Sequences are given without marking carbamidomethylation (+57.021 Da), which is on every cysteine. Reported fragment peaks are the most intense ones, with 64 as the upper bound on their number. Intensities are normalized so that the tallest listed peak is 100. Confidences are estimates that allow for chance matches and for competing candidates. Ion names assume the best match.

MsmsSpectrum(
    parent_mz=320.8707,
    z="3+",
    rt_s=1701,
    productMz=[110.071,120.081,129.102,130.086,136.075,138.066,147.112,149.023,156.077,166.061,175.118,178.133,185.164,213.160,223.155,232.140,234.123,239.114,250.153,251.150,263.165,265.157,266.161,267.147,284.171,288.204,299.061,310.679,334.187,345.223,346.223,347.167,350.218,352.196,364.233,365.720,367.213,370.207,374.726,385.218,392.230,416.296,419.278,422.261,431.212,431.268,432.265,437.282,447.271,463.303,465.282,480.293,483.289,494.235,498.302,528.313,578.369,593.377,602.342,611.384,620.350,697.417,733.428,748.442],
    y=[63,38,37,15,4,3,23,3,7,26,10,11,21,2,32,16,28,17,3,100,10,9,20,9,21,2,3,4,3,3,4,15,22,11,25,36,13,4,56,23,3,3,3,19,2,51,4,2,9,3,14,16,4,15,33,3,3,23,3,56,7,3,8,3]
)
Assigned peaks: 147.112 -> y1 | 284.171 -> y2 | 385.218 -> y3 | 498.302 -> y4 | 611.384 -> y5 | 748.442 -> y6 | 374.726 -> y6++ | 250.153 -> y6+++ | 431.268 -> y7++ | 213.160 -> b2 | 350.218 -> b3 | 463.303 -> b4 | 129.102 -> y1-H2O | 130.086 -> y1-NH3 | 266.161 -> y2-H2O | 267.147 -> y2-NH3 | 480.293 -> y4-H2O | 593.377 -> y5-H2O | 365.720 -> y6-H2O++ | 422.261 -> y7-H2O++ | 185.164 -> a2 | 223.155 -> int(LH-CO) | 239.114 -> int(TH) | 251.150 -> int(LH) | 334.187 -> int(LTH-H2O) | 352.196 -> int(LTH) | 364.233 -> int(LHI) | 465.282 -> int(HILT) | 110.071 -> imm(H)
Best candidate: VLHILTHK (99%)
Chemical formula: C45H77N13O10
Theoretical neutral mass: 959.5916 Da
Precursor error: -1.4 ppm
Share of listed intensity explained: 73%
Taxon: Homo sapiens
Residues the ladder does not order: none

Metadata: Taxonomy: Homo sapiens. Fragmented using HCD.